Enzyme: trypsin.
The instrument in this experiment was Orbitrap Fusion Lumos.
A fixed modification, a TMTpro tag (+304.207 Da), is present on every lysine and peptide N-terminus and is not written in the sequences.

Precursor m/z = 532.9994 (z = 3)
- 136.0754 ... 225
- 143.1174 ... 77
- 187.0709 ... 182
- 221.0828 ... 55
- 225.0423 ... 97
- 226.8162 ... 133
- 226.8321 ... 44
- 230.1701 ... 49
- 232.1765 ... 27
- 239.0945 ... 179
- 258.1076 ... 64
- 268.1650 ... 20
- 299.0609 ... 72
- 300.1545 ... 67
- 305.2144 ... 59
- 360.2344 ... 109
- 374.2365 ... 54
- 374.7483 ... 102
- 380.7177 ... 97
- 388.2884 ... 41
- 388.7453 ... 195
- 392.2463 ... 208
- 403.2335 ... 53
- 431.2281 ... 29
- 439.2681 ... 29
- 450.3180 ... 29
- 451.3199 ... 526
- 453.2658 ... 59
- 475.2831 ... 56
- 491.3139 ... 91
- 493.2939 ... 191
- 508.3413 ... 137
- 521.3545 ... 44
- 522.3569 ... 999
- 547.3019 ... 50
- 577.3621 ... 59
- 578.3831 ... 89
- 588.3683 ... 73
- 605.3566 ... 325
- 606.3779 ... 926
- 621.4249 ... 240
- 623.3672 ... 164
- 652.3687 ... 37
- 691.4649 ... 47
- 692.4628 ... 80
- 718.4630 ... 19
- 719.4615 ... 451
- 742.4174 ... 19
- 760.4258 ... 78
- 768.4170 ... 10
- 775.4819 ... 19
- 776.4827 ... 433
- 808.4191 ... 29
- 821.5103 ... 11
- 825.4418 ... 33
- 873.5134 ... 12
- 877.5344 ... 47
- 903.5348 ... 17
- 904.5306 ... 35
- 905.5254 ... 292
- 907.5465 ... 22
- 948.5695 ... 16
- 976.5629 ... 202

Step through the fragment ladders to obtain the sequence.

Precursor m/z 532.9994 at 3+ works out to 1595.976 Da neutral mass.

For the y series, read from the C-terminus and start from water plus a proton (19.018):
y1 451.3199: +432.3021 = K(+304.21)
y2 522.3569: +71.0370 = A
y3 621.4249: +99.0680 = V
y4 692.4628: +71.0379 = A
y5 821.5103: +129.0475 = E
Difference between MH+ and the last y ion: 775.47 = unidentified residues

b series, reading in from the N-terminus, initial value a proton (1.007):
b1 392.2463: +391.2390 = S with the terminal +304.21
b2 493.2939: +101.0476 = T
b3 606.3779: +113.0840 = L/I
b4 719.4615: +113.0836 = L/I
b5 776.4827: +57.0212 = G
b6 905.5254: +129.0427 = E
b7 976.5629: +71.0375 = A
How far from the last b ion to MH+ minus water? 602.41 = unidentified residues

Peptide: STLLGEAVAK | calculated mass: 1595.974 Da. These steps cannot tell L from I.

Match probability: 99%
Ion assignments: 187.0709 = int GE; 258.1076 = int GEA; 300.1545 = int LGE; 305.2144 = intact tag; 392.2463 = b1; 451.3199 = y1; 475.2831 = b2-H2O; 493.2939 = b2; 522.3569 = y2; 578.3831 = a3; 588.3683 = b3-H2O; 606.3779 = b3; 621.4249 = y3; 691.4649 = a4; 692.4628 = y4; 719.4615 = b4; 776.4827 = b5; 821.5103 = y5; 877.5344 = a6; 905.5254 = b6; 948.5695 = a7; 976.5629 = b7